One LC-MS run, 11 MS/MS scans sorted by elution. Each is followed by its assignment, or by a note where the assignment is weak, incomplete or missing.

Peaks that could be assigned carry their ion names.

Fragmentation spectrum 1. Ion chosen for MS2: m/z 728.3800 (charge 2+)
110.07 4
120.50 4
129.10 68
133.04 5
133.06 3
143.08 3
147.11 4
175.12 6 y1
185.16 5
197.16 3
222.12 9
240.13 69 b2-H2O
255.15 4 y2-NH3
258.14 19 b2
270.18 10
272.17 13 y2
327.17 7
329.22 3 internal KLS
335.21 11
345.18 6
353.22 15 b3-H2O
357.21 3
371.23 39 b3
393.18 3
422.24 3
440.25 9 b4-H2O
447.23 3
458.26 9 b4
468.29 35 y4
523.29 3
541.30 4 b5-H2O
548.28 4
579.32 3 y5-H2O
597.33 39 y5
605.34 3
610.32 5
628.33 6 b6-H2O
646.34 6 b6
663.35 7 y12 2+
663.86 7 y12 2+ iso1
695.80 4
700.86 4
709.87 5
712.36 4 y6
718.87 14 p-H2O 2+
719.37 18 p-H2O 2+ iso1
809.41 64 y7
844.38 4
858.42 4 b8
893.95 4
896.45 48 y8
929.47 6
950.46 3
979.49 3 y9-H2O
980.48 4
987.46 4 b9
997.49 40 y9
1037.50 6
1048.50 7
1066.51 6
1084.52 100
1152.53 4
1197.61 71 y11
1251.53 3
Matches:
1) EKLSTSPDEPVPR isolated at M+1 (prob. 0.99)
Modifications: none; Chemical formula: C62H103N17O23; Bonds covered: 11 of 12; Residues the ladder does not order: P10-V11

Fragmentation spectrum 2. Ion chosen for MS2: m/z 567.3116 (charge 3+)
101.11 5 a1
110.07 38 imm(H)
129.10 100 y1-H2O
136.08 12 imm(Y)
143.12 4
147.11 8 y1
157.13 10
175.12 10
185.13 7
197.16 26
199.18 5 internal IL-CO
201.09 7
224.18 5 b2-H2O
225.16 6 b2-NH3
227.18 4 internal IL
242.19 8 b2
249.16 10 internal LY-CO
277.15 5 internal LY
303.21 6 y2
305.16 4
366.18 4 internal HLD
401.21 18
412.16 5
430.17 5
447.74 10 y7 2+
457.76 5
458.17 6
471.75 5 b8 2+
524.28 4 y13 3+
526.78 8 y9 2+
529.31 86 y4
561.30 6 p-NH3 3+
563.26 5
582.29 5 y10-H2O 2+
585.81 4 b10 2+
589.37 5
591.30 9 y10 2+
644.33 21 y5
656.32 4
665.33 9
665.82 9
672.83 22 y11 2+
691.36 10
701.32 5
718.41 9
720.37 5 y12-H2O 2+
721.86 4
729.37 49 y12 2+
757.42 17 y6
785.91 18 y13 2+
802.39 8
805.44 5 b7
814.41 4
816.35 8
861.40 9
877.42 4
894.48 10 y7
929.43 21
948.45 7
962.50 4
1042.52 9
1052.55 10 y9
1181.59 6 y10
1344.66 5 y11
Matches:
1) KILYEGTHLDPERK isolated at M+1 (prob. 0.99)
Modifications: none; Chemical formula: C76H123N21O23; Bonds covered: 11 of 13; Residues the ladder does not order: G6-T7, P11-E12

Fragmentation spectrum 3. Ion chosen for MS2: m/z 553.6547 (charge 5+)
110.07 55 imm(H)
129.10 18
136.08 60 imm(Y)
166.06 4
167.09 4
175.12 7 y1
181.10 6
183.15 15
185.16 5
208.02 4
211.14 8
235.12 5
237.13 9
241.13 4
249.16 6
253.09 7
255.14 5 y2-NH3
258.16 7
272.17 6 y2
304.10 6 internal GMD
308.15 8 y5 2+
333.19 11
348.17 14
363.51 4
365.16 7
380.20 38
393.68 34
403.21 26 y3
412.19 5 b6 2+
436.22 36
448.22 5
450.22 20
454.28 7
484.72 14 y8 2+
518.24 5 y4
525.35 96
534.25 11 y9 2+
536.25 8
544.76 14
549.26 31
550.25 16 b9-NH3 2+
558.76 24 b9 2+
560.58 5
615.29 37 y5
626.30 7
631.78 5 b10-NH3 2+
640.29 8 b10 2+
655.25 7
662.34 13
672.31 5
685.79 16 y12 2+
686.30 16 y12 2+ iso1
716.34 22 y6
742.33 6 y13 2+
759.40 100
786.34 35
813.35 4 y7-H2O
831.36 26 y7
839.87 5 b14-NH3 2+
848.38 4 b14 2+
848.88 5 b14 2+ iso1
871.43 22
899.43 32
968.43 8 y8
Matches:
1) KYC[+57.0215]PHHVGHYLGMDVHDTPDMPR isolated at M+2 (prob. 0.99)
Modifications: carbamidomethylation on C3; Chemical formula: C120H176N36O34S3; Bonds covered: 13 of 22; Residues the ladder does not order: K1-H6, V7-H9, G12-D14

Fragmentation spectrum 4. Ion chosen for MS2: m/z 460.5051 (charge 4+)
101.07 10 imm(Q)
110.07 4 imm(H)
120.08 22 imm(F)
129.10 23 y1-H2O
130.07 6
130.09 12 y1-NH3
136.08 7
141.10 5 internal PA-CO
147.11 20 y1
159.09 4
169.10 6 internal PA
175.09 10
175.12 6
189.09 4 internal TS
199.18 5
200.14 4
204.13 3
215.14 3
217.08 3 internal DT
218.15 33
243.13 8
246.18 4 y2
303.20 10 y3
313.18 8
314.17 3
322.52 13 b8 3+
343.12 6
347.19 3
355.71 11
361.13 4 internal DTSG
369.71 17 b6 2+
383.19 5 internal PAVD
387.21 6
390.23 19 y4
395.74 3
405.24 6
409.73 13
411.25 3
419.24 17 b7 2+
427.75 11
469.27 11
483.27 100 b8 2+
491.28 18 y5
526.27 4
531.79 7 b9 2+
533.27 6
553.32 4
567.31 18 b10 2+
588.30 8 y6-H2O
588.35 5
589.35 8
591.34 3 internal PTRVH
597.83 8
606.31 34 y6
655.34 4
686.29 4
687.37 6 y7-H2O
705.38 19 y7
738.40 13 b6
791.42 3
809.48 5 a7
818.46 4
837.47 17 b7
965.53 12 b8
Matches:
1) FPTRVHVQPAVDTSGVK isolated at M+1 (prob. 0.99)
Modifications: none; Chemical formula: C82H132N24O24; Bonds covered: 11 of 16; Residues the ladder does not order: F1-H6

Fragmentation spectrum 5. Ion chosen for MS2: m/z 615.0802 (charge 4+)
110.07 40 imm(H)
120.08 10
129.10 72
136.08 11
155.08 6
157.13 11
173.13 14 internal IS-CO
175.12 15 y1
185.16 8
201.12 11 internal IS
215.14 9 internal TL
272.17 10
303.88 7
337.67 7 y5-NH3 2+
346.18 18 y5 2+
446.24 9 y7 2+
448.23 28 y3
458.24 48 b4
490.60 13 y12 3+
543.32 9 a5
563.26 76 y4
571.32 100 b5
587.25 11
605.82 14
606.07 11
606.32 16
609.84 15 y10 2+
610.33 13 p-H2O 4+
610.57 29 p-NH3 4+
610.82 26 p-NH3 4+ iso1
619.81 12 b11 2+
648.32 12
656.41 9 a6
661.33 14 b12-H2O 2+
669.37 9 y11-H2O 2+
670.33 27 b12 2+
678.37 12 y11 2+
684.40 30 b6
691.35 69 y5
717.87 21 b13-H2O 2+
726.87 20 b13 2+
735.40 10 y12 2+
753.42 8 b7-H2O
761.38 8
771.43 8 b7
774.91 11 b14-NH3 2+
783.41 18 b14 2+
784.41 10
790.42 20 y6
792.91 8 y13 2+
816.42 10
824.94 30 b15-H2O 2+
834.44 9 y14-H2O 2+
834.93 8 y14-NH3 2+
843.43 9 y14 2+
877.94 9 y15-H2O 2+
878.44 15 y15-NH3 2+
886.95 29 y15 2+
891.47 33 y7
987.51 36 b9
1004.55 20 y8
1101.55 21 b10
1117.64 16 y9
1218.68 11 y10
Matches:
1) ARTEIISTDNHTLLTVKDC[+57.0215]IR isolated at M+1 (prob. 0.99)
Modifications: carbamidomethylation on C19; Chemical formula: C103H178N32O35S; Bonds covered: 16 of 20; Residues the ladder does not order: A1-E4, C19-I20

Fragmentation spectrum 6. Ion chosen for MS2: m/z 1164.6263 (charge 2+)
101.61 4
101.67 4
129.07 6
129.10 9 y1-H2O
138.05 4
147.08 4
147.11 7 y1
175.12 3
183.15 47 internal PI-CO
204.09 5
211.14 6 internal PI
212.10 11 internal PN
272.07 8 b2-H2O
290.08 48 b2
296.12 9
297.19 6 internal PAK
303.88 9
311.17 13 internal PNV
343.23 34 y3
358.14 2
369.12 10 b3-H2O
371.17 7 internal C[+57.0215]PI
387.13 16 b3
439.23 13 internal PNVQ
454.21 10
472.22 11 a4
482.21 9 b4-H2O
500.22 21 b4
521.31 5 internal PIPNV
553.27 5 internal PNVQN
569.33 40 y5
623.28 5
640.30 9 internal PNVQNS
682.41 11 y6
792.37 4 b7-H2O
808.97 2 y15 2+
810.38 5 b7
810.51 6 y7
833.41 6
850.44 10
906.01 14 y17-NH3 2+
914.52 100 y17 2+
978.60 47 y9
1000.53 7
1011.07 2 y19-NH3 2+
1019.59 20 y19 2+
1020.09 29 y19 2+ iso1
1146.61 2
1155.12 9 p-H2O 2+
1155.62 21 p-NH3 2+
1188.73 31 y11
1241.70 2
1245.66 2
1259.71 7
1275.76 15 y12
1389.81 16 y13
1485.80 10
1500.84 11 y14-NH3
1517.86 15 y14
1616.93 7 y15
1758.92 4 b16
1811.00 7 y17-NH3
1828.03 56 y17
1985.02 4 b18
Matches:
1) EC[+57.0215]PIPNVQNSPIPAKLPEPVK isolated at M+1 (prob. 0.99)
Modifications: carbamidomethylation on C2; Chemical formula: C104H171N27O31S; Bonds covered: 14 of 20; Residues the ladder does not order: E1-C2, P5-N6, P11-I12, P13-A14, P17-E18, P19-V20

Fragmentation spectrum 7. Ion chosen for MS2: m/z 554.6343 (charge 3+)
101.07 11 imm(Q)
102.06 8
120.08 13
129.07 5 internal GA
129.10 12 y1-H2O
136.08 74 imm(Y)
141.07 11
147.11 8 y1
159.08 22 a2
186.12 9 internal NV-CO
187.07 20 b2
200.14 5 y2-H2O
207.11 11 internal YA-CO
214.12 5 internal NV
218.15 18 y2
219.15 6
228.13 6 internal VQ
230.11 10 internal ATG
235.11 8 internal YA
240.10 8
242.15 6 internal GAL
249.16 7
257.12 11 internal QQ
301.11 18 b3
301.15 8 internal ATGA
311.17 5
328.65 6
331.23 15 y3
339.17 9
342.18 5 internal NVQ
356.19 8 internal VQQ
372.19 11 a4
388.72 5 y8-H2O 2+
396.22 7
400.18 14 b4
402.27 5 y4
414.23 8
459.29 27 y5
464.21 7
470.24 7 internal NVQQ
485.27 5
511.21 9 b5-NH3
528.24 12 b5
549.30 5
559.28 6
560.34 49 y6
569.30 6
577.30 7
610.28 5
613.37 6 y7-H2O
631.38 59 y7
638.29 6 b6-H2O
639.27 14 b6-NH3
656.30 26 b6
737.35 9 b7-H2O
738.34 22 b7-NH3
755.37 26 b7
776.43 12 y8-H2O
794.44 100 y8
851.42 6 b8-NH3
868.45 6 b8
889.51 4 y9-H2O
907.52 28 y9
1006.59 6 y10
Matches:
1) GQ[+0.9840]NVQQVIYATGALAK (prob. 0.95)
Modifications: deamidation on Q2; Chemical formula: C73H120N20O24; Bonds covered: 14 of 15; Residues the ladder does not order: G1-Q2

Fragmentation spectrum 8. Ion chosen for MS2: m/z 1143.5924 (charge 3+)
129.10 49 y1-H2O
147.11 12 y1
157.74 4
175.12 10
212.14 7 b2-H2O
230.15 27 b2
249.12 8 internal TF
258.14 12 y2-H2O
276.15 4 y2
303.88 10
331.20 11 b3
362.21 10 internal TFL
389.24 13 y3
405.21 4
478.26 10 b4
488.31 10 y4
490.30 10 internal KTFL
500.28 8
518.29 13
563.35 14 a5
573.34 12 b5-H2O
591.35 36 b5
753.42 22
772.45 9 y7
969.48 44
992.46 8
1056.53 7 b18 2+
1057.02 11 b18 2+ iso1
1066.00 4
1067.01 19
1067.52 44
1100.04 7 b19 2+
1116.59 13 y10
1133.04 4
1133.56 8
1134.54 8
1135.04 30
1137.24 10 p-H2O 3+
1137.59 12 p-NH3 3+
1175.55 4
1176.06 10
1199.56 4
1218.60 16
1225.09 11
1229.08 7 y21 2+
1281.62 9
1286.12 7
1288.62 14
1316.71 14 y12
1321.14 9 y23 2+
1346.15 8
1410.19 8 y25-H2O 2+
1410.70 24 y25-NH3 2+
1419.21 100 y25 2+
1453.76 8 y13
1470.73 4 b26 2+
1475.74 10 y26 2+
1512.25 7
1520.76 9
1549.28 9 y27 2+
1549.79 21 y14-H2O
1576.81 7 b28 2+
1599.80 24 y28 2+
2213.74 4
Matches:
1) TKTFLPVALSC[+57.0215]RDEIENHSLSQEGNLVLEK isolated at M+1 (prob. 0.99)
Modifications: carbamidomethylation on C11; Chemical formula: C148H243N41O50S; Bonds covered: 15 of 29; Residues the ladder does not order: T1-K2, P6-V7, A8-L9, S10-N17, S21-E23, G24-L26

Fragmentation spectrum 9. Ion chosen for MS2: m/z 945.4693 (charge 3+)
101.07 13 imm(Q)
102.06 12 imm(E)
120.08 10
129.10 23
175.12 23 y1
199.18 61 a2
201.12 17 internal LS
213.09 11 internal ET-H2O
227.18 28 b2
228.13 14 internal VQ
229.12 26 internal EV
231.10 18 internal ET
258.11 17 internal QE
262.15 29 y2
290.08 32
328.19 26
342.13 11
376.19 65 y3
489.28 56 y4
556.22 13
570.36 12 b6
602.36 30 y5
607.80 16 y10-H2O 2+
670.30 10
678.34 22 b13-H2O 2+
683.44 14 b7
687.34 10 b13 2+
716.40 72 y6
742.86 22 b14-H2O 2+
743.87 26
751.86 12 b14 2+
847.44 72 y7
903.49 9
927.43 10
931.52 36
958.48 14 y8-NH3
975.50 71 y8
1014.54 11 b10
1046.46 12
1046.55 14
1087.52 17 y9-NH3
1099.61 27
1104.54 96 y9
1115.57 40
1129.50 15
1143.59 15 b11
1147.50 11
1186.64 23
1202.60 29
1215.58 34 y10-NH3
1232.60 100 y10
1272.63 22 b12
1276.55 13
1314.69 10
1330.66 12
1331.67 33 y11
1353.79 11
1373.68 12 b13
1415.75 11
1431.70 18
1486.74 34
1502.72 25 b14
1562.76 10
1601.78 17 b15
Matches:
1) LIGTGKLSEDEETEVQEQMNLLNSR isolated at M+1 (prob. 0.99)
Modifications: none; Chemical formula: C117H197N33O46S; Bonds covered: 18 of 24; Residues the ladder does not order: G3-K6, S8-D10

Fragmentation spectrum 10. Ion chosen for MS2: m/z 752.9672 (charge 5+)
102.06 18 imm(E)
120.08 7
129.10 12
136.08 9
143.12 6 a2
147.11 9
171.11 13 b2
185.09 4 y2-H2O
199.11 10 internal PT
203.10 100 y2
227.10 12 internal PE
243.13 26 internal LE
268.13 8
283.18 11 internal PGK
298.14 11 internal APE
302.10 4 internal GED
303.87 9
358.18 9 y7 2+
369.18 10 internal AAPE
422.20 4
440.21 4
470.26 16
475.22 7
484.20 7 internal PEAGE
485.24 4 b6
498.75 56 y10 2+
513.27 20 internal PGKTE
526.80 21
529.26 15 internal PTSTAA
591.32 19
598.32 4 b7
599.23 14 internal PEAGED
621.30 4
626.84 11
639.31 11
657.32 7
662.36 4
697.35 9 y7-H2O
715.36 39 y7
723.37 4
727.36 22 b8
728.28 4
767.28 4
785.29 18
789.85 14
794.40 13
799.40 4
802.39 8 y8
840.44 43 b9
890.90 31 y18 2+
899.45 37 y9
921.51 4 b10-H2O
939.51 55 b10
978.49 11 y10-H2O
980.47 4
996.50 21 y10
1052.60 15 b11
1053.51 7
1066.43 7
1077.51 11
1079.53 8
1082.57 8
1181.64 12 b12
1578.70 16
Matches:
1) VAGEGALELVLEAAGAPTSTAAPEAGEDEGPPSPGKTEPS isolated at M+1 (prob. 0.90)
Modifications: none; Chemical formula: C160H255N41O63; Bonds covered: 14 of 39; Residues the ladder does not order: V1-A2, G3-A6, A13-A22, P23-G30, P34-E38, P39-S40

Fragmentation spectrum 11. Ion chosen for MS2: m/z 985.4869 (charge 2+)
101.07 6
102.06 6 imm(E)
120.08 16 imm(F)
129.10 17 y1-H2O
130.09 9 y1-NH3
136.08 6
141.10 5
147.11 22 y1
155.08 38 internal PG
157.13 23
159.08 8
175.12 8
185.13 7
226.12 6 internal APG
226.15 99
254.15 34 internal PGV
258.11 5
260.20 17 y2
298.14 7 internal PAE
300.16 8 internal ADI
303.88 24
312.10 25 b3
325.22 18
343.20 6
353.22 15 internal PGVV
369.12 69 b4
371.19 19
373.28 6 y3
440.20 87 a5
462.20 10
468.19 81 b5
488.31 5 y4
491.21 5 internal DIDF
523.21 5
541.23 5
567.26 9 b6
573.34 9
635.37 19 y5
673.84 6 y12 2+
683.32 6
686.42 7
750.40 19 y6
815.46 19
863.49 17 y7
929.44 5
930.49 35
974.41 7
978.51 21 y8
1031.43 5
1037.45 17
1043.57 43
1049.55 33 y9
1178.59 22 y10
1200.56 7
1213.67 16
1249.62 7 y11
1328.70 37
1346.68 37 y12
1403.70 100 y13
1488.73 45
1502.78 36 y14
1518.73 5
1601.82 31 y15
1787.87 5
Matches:
1) C[+39.9949]APGVVGPAEADIDFDIIK (prob. 0.70)

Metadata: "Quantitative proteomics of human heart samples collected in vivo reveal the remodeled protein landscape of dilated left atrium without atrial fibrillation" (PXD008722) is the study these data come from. Organism(s): Homo sapiens. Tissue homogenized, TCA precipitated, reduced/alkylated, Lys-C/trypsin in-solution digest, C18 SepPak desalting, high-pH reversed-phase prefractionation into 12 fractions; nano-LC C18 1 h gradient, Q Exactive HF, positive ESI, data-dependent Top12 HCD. The sample: material: right atrium biopsy; clinical group: mitral valve regurgitation; fraction: 10. Protease: trypsin. Fragmentation was done with HCD.